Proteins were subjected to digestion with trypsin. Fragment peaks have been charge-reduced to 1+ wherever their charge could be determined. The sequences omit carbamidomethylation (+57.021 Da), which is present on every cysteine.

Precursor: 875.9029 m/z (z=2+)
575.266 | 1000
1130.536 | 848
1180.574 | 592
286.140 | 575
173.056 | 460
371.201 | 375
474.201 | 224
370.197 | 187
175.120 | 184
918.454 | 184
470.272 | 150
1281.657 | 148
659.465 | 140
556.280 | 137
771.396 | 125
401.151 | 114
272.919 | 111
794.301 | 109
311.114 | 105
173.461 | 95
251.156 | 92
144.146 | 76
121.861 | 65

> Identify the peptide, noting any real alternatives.
(carb)-EIMGFPDFPVPESDK (fairly confident)

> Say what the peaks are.
575.27: y5; 918.45: y8; 1130.54: y10; 173.06: b1; 286.14: b2; 474.20: b4; 556.28: int. PDFPV

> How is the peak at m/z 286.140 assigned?
It is b2 at m/z 286.140: the first 2 residues (EI), charge 1+.